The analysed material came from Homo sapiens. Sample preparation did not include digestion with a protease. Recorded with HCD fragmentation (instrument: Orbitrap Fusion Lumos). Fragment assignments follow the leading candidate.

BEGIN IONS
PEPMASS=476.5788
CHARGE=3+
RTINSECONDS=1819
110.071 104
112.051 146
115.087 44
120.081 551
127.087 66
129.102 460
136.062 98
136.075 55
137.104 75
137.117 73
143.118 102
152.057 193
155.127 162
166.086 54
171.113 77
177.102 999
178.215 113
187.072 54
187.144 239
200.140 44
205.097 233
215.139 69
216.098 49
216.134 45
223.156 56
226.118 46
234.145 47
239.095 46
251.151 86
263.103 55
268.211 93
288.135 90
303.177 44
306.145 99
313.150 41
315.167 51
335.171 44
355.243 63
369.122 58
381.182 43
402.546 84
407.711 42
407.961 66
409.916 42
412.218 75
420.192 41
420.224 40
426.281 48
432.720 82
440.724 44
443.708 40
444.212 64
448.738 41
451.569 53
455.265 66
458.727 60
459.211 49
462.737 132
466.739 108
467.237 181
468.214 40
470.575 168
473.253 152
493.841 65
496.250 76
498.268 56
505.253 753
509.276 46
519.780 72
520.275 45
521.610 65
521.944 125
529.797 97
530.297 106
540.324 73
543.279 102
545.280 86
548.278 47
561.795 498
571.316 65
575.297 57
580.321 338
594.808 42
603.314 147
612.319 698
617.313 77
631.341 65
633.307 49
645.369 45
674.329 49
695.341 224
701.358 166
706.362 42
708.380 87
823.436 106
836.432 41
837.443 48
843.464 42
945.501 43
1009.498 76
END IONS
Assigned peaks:
234.145,y_2
381.182,y_3
509.276,y_4
695.341,y_6
823.436,y_7
412.218,y_7(2+)
1009.498,y_9
505.253,y_9(2+)
561.795,y_10(2+)
612.319,y_11(2+)
205.097,b_2
306.145,b_3
129.102,y_1-18
216.134,y_2-18
631.341,y_6-64
945.501,y_9-64
473.253,y_9-64(2+)
496.250,y_9-18(2+)
529.797,y_10-64(2+)
580.321,y_11-64(2+)
603.314,y_11-18(2+)
288.135,b_3-18
177.102,a_2
470.575,parent-18(3+)
143.118,int(LG-28)
171.113,int(LG)
187.072,int(GE)
187.144,int(TL-28)
215.139,int(TL)
315.167,int(GEK)
444.212,int(EKGE)
120.081,imm F
530.297,y_10-64(2+) M+1
Possible peptides: {"GFTLGEKGEKM[+15.9949]SK": "99%"}
Theoretical neutral mass: 1426.7126 Da
Precursor error: +1.4 ppm
Bonds covered: 8 of 12
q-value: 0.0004
Protein: Isoleucine--tRNA ligase, mitochondrial (IARS2, Q9NSE4)
Position in protein: 655-667